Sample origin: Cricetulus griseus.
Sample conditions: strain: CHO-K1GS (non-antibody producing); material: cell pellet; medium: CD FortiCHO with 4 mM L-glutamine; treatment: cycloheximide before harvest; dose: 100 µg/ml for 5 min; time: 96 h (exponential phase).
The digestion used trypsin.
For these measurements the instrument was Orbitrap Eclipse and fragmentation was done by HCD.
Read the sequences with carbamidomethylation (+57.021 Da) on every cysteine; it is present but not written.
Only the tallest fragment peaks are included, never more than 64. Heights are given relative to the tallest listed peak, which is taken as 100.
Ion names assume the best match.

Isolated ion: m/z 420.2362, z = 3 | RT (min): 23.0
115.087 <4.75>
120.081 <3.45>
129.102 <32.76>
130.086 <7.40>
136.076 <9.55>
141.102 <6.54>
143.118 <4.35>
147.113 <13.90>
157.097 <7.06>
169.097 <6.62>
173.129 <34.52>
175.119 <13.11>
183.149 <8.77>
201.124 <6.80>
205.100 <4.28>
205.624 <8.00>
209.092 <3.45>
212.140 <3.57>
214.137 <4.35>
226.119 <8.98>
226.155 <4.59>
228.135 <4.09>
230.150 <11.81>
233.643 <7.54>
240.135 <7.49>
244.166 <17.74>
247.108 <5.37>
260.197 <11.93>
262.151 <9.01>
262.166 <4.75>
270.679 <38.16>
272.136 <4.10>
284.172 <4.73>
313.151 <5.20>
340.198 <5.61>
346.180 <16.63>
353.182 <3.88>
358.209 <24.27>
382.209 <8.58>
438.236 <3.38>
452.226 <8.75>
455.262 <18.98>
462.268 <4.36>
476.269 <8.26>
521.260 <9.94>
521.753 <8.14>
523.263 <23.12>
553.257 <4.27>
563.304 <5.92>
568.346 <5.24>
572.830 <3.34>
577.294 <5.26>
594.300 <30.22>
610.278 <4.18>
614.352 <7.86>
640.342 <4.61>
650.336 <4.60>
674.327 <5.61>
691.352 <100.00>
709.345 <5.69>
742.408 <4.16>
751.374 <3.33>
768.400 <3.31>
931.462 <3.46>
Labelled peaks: imm. Y (136.076), internal-PA-28 (141.102), internal-PA (169.097), y1 (175.119), b2-18 (212.140), internal-QP (226.119), b4(2+) (228.135), b2 (230.150), internal-PAA (240.135), y2-17 (272.136), b3-18 (340.198), y6(2+) (346.180), b3 (358.209), b4-17 (438.236), y3 (452.226), b4 (455.262), y4 (523.263), b5 (568.346), y5 (594.300), y6-17 (674.327), y6 (691.352)
Possible sequences:
- TKQPIPAAYNR: almost certain
Modified residues: none; Theoretical neutral mass: 1257.6830 Da; Precursor mass error: +3.0 ppm; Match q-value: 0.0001; Residues the ladder does not order: T1-K2, Y9-N10